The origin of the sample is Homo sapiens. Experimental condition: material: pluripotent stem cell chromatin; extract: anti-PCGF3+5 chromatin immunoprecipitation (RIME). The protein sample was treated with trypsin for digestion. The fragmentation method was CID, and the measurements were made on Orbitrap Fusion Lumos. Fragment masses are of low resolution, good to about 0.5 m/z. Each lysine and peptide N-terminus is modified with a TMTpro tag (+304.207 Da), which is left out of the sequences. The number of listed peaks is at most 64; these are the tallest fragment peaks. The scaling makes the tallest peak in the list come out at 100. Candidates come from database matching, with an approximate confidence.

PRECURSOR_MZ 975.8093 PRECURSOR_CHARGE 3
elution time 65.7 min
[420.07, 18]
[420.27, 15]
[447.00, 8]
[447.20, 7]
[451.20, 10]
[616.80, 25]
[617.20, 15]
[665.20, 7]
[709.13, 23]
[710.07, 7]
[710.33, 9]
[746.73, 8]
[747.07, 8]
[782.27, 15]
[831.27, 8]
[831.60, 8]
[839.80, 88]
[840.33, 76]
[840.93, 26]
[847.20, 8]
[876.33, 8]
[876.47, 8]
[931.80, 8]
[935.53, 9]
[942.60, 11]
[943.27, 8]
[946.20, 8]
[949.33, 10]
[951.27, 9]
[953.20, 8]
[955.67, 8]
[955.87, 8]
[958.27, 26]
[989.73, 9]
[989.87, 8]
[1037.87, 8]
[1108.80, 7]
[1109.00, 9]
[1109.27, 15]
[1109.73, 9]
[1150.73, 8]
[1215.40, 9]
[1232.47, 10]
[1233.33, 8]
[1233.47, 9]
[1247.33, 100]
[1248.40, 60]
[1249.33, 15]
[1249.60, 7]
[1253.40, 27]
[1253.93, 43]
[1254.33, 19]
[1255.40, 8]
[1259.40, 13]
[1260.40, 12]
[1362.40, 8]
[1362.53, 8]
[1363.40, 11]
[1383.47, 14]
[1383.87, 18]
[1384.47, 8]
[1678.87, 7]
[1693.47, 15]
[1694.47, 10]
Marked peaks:
1247.33  y9
839.80  b12++
1248.40  y9 iso1
1253.93  y20++
616.80  b8++
709.13  y5
420.07  b1
1693.47  y13
1109.27  b16++
782.27  b11++
1694.47  y13 iso1
1232.47  b8
1215.40  b8-NH3
1233.33  b8 iso1
847.20  y13++
1362.53  y10
747.07  b10++
665.20  b9++
710.07  y5 iso1
1678.87  b12
Matches: {"DVRDTVLEPYADPYYDYEIER": "90%"}
PTMs: only the fixed ones; Intensity explained: 47%; Backbone bonds with an ion: 7 of 20; Source protein: Zinc finger CCCH domain-containing protein 18 (ZC3H18, Q86VM9); Position in protein: 358-378; Stretches of unproven order: V2-E8, P13-D16, Y17-R21